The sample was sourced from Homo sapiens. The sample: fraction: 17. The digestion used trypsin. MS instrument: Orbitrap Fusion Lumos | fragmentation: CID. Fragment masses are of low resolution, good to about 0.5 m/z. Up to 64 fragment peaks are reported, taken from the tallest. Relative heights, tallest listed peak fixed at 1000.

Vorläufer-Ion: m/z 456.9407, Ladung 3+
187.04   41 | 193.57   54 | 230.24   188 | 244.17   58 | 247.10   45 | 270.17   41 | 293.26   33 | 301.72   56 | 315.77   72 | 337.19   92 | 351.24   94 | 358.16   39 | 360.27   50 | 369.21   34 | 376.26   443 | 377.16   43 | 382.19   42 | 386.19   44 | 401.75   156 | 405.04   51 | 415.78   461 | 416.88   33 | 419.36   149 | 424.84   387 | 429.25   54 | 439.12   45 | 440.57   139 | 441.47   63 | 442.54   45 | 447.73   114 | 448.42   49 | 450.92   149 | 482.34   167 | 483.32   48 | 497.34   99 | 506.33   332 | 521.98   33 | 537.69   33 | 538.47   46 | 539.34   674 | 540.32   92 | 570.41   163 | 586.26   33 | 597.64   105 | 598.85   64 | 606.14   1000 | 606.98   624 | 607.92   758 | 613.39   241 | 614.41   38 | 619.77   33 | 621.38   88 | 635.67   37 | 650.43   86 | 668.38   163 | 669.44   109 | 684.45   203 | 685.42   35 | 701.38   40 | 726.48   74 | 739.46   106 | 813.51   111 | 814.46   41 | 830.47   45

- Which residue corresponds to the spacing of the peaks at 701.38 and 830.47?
  Here the gap is 129.09, a match for glutamate (E) with its residue mass of 129.04.

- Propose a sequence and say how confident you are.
  [TMT6plex]-RLMAEYK[TMT6plex]
Est. probability: 99%
Competing matches: none found

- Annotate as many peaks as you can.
  351.24,b4²⁺
376.26,y1
377.16,y1+i
386.19,b1
415.78,b5²⁺
450.92,p-H2O³⁺
482.34,b2-NH3
483.32,b2-NH3+i
497.34,b6²⁺
539.34,y2
540.32,y2+i
613.39,b3-NH3
614.41,b3-NH3+i
650.43,y3-H2O
668.38,y3
701.38,b4
739.46,y4
830.47,b5

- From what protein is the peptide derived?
  Ubiquitin-conjugating enzyme E2 G2 (UBE2G2, P60604), residues 8 to 14.

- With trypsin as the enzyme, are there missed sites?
  n = 1; after R1.

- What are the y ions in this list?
  y1, y2, y3 and y4.